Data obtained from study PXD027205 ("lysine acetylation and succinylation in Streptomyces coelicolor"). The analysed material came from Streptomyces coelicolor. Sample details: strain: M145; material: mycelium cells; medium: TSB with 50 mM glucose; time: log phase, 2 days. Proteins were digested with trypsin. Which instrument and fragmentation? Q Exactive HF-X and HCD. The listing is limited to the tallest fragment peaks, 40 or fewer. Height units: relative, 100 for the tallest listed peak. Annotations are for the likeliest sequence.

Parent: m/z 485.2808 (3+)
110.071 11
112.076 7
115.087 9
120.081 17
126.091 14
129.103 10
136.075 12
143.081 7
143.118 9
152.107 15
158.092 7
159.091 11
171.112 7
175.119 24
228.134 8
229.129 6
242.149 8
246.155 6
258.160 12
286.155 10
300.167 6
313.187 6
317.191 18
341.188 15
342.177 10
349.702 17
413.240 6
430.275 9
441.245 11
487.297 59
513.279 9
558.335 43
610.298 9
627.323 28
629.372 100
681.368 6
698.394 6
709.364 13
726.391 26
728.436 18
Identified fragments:
mz,ion
175.119,y1
246.155,y2
317.191,y3
430.275,y4
487.297,y5
558.335,y6
629.372,y7
728.436,y8
286.155,b2
513.279,b4
627.323,b5
726.391,b6
158.092,y1-NH3
229.129,y2-NH3
300.167,y3-NH3
610.298,b5-NH3
709.364,b6-NH3
258.160,a2
698.394,a6
115.087,int AA-CO
143.081,int AA
143.118,int VA-CO
171.112,int VA
228.134,int AK[+27.9949]
242.149,int VAA
313.187,int NVV
342.177,int AK[+27.9949]N
441.245,int VAK[+27.9949]N
159.091,imm. W
First choice: WVAK[+27.9949]NVVAAGLAAR - probable
Mods: formylation on K4 | Chemical formula: C66H108N20O17 | Precursor error: +0.3 ppm | Matched intensity: 79% | Cleavages seen: 11 of 13 | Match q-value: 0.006 | Protein: S-adenosylmethionine synthase (metK, Q9L0Y3) | Location: 298-311 | Protein's organism: Streptomyces coelicolor | Precursor neutral mass: 1452.821 Da | Residues the ladder does not order: W1-V2, A3-K4